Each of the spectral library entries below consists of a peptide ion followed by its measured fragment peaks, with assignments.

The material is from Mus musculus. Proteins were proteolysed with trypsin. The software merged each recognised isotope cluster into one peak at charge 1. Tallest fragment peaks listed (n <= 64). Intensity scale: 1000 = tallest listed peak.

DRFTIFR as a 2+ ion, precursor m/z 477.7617
m=102.06 i=22
m=110.07 i=82
m=112.09 i=23 <imm. R-NH3>
m=113.07 i=31
m=115.09 i=25
m=116.07 i=26
m=117.07 i=63
m=120.08 i=306 <imm. F>
m=129.10 i=150
m=130.09 i=55
m=131.08 i=29
m=136.08 i=118
m=144.08 i=76
m=145.03 i=46
m=147.11 i=97
m=158.09 i=43 <y1-NH3>
m=159.08 i=24
m=160.04 i=27
m=171.09 i=46
m=171.15 i=55
m=173.13 i=87
m=175.12 i=178 <y1>
m=176.02 i=25
m=178.05 i=68
m=185.17 i=37
m=189.09 i=23
m=190.10 i=22
m=199.09 i=28
m=201.12 i=39
m=212.04 i=21
m=218.15 i=22
m=255.11 i=75 <b2-NH3>
m=265.96 i=32
m=267.15 i=25
m=272.14 i=29 <b2>
m=276.13 i=21
m=296.02 i=21
m=305.16 i=38 <y2-NH3>
m=310.18 i=38
m=322.19 i=23 <y2>
m=367.17 i=21
m=379.20 i=25
m=435.27 i=29 <y3>
m=468.75 i=23 <precursor-H2O²⁺>
m=520.25 i=27 <b4>
m=536.32 i=75 <y4>
m=575.31 i=29
m=589.31 i=22
m=605.34 i=88 <a5>
m=633.33 i=94 <b5>
m=660.35 i=31
m=665.37 i=22 <y5-H2O>
m=674.38 i=80
m=683.39 i=130 <y5>
m=745.36 i=76
m=752.41 i=48 <a6>
m=780.41 i=48 <b6>
m=797.46 i=26
m=822.46 i=51 <y6-NH3>
m=839.49 i=414 <y6>
m=844.43 i=25
m=889.37 i=31
m=937.49 i=74
m=954.52 i=1000 <precursor>
Chance of being right: 0.99

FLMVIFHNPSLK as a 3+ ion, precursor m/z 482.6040
m=103.05 i=51
m=104.05 i=53 <imm. M>
m=107.05 i=29
m=110.07 i=91 <imm. H>
m=120.08 i=1000 <imm. F>
m=129.10 i=111 <y1-H2O>
m=130.07 i=44
m=130.09 i=95 <y1-NH3>
m=133.09 i=59
m=136.08 i=56
m=147.11 i=133 <y1>
m=158.10 i=45
m=159.09 i=49
m=169.13 i=45
m=175.12 i=76
m=178.05 i=28
m=183.19 i=36
m=185.17 i=71 <internal VI-CO>
m=186.14 i=26
m=199.11 i=32
m=199.18 i=84
m=201.12 i=42 <internal SL>
m=203.12 i=236 <internal MV-CO>
m=210.03 i=51
m=211.18 i=58
m=213.16 i=95 <internal VI>
m=217.14 i=65 <internal LM-CO>
m=220.33 i=88
m=227.10 i=82
m=227.18 i=30
m=231.12 i=159 <internal MV>
m=233.16 i=326 <a2>
m=239.18 i=135
m=245.13 i=39 <internal LM>
m=261.16 i=111 <b2>
m=272.17 i=220
m=302.80 i=39
m=344.20 i=42 <internal LMV>
m=421.72 i=42 <y7²⁺>
m=444.28 i=139 <y4>
m=478.27 i=38 <y8²⁺>
m=524.25 i=35
m=558.32 i=95 <y5>
m=593.33 i=48 <y10²⁺>
m=614.35 i=131
m=647.34 i=29
m=695.38 i=99 <y6>
m=696.36 i=35
m=842.45 i=211 <y7>
m=955.53 i=101 <y8>
m=956.54 i=46
Chance of being right: 0.99

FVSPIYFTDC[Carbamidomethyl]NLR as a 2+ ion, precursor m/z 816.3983
m=101.07 i=215
m=110.07 i=104
m=120.08 i=359 <imm. F>
m=129.10 i=293
m=130.09 i=150
m=131.08 i=106
m=136.08 i=1000 <imm. Y>
m=141.10 i=130
m=147.11 i=273
m=159.08 i=116
m=159.09 i=123
m=169.10 i=235
m=171.09 i=110
m=173.13 i=115
m=175.12 i=142 <y1>
m=178.05 i=98
m=183.11 i=112
m=183.15 i=562
m=185.09 i=123
m=210.02 i=153
m=211.14 i=284
m=215.14 i=281
m=219.15 i=297 <a2>
m=225.12 i=120
m=242.15 i=310
m=243.13 i=244
m=247.14 i=197 <b2>
m=261.16 i=155
m=272.17 i=257
m=279.13 i=227
m=282.18 i=104
m=283.14 i=304
m=298.18 i=115 <internal SPI>
m=299.06 i=92
m=299.17 i=149
m=311.17 i=100
m=355.07 i=96
m=356.07 i=103
m=370.21 i=139
m=374.21 i=98 <internal PIY>
m=485.28 i=333
m=562.27 i=136 <y4>
m=629.32 i=121
m=747.37 i=122
m=748.37 i=122
m=759.40 i=139
m=778.35 i=241 <y6>
m=818.41 i=94
m=819.42 i=142
m=905.44 i=468
m=906.45 i=558
m=907.44 i=128
m=925.42 i=611 <y7>
m=1018.53 i=548
m=1020.51 i=125
m=1088.48 i=944 <y8>
m=1129.56 i=152
m=1146.57 i=127
m=1147.59 i=388
m=1201.55 i=238 <y9>
m=1275.62 i=148
m=1298.63 i=267 <y10>
m=1299.60 i=176
m=1385.63 i=163 <y11>
Chance of being right: 0.99